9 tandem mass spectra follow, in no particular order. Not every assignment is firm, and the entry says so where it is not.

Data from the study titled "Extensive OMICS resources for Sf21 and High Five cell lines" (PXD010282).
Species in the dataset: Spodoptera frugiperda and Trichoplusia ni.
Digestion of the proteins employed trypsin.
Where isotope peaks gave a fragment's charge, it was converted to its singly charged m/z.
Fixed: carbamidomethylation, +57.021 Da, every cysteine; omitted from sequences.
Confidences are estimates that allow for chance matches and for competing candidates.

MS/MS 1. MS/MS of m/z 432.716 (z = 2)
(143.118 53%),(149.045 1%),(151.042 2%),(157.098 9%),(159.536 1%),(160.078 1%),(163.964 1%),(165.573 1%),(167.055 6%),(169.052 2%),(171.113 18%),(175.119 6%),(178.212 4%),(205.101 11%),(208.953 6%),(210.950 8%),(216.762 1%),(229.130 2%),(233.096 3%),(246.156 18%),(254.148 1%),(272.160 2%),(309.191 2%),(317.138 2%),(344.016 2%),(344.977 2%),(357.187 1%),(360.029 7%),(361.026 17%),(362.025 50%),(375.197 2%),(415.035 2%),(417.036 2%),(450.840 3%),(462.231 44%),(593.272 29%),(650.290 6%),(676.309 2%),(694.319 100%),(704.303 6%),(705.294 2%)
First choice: AVTMSEAR, 95%
Interpreted peaks: 175.12: y1, 246.16: y2, 375.20: y3, 462.23: y4, 593.27: y5, 694.32: y6, 171.11: b2, 272.16: b3, 229.13: y2-NH3, 357.19: y3-H2O, 676.31: y6-H2O, 254.15: b3-H2O, 143.12: a2, 205.10: int TM-CO, 233.10: int TM

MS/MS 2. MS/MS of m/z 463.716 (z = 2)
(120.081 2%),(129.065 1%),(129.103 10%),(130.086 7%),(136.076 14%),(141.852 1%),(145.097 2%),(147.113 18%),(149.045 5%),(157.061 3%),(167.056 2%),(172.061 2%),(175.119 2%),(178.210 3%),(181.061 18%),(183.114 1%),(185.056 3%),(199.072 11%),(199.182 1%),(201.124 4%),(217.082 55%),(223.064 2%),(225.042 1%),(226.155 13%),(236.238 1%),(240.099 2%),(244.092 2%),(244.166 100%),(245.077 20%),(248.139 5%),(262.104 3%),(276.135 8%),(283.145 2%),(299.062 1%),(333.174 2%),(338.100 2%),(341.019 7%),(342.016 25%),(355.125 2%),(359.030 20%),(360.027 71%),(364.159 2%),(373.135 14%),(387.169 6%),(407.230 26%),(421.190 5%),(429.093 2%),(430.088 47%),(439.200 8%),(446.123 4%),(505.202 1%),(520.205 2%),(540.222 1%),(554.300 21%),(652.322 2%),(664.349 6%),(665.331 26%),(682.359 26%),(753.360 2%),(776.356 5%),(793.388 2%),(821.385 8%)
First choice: DEQFYPK, 80%
Interpreted peaks: 147.11: y1, 244.17: y2, 407.23: y3, 554.30: y4, 682.36: y5, 245.08: b2, 373.14: b3, 520.21: b4, 129.10: y1-H2O, 130.09: y1-NH3, 226.16: y2-H2O, 665.33: y5-NH3, 793.39: y6-H2O, 355.13: b3-H2O, 217.08: a2, 248.14: int QF-CO, 276.14: int QF, 439.20: int QFY, 120.08: immonium F, 136.08: immonium Y

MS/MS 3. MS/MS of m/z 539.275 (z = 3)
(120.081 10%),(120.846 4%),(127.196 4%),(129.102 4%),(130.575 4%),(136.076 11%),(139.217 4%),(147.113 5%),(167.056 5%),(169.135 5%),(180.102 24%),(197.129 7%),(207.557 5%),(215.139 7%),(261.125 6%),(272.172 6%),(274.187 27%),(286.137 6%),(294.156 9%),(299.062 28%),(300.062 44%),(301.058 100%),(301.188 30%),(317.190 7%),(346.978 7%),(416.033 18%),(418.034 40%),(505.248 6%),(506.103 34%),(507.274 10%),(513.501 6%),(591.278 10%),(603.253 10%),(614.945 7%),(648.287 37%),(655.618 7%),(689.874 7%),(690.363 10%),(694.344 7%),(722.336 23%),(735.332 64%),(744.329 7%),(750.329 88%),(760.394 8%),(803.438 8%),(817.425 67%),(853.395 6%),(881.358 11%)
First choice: not identified

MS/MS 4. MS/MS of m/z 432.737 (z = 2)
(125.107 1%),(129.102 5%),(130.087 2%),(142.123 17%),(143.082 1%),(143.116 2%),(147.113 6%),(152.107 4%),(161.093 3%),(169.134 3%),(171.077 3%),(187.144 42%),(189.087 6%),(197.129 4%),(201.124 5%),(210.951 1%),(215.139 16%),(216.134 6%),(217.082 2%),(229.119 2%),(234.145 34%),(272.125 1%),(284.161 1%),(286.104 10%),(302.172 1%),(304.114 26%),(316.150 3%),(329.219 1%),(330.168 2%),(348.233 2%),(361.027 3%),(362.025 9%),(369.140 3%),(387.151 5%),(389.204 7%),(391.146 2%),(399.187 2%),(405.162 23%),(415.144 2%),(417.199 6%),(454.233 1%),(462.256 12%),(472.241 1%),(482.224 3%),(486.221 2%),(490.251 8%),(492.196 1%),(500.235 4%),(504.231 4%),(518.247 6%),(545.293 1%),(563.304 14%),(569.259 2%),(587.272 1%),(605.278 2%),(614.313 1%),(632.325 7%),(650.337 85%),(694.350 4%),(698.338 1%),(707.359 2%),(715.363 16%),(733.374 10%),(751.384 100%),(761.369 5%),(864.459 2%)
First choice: ITSTDISK, 95%
Interpreted peaks: 147.11: y1, 234.15: y2, 462.26: y4, 563.30: y5, 650.34: y6, 751.38: y7, 215.14: b2, 302.17: b3, 518.25: b5, 129.10: y1-H2O, 130.09: y1-NH3, 216.13: y2-H2O, 329.22: y3-H2O, 545.29: y5-H2O, 632.33: y6-H2O, 733.37: y7-H2O, 197.13: b2-H2O, 284.16: b3-H2O, 500.24: b5-H2O, 187.14: a2, 490.25: a5, 161.09: int TS-CO, 171.08: int TS-H2O, 189.09: int TS, 201.12: int IS, 217.08: int TD, 229.12: int DI, 286.10: int STD-H2O, 304.11: int STD, 316.15: int DIS, 330.17: int TDI, 405.16: int TSTD, 417.20: int STDI

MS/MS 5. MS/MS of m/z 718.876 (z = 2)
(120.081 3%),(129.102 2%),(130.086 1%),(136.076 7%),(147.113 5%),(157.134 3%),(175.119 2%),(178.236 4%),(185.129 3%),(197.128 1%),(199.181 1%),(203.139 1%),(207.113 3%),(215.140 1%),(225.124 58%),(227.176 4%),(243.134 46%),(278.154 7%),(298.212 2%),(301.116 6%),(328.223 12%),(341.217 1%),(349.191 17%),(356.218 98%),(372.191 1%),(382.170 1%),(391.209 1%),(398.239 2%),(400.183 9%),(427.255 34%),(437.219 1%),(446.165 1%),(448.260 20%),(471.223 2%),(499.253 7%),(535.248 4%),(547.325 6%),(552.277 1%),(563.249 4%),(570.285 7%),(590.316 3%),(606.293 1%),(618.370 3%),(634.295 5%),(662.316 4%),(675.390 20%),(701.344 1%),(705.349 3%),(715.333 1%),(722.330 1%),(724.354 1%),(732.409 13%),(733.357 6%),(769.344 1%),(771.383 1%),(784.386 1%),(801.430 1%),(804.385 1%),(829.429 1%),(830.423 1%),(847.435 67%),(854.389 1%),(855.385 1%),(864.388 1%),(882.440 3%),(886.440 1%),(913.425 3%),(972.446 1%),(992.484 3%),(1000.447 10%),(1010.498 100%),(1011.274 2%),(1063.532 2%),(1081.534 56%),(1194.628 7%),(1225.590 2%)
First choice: unknown

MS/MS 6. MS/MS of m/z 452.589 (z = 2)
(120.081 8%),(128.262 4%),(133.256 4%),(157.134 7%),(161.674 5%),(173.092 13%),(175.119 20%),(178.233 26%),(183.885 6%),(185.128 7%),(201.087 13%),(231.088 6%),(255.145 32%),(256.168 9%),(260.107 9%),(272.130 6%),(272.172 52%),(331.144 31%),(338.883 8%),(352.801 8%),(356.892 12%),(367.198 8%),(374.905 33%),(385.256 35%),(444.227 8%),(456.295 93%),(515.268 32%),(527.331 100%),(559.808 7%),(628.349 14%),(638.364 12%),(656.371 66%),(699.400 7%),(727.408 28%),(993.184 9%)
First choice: unknown

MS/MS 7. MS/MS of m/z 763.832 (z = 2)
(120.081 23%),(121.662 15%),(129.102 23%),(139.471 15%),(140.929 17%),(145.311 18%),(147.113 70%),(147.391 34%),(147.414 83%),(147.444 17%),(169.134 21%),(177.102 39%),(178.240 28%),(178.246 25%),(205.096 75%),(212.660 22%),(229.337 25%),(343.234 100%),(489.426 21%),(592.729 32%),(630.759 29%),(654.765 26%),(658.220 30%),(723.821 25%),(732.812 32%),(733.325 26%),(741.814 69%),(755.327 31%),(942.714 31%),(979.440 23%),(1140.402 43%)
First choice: no reliable match

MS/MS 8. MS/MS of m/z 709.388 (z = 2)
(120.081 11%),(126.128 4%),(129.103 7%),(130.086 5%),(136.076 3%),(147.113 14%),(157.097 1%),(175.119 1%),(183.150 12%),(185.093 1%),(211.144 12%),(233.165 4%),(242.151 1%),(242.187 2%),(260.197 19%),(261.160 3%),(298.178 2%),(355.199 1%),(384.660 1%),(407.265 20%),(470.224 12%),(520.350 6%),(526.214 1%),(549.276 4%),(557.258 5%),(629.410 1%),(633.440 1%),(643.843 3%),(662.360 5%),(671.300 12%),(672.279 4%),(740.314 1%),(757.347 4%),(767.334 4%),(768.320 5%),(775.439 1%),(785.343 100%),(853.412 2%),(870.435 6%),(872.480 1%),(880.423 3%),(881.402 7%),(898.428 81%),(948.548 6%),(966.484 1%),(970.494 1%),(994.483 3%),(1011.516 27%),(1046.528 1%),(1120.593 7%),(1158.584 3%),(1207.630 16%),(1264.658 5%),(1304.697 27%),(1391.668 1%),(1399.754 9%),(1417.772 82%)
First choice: [Acetyl]-M[Oxidation]GSLWHKLFLK, 30%
Interpreted peaks: 147.11: y1, 260.20: y2, 407.27: y3, 520.35: y4, 898.43: b7, 1011.52: b8, 1158.58: b9, 129.10: y1-H2O, 130.09: y1-NH3, 242.19: y2-H2O, 880.42: b7-H2O, 881.40: b7-NH3, 994.48: b8-NH3, 870.44: a7, 1417.77: p, 120.08: immonium F

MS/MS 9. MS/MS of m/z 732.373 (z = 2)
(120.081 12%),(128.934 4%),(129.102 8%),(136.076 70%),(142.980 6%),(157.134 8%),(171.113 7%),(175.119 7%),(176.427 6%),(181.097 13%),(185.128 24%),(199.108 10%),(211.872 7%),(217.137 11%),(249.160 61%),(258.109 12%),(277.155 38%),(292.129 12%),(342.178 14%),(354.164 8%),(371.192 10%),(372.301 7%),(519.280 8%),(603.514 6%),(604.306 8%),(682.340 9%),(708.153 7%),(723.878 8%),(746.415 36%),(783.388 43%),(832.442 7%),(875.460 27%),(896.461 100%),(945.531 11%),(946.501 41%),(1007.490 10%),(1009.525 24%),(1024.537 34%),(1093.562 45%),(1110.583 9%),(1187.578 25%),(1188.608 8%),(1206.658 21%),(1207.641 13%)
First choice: none found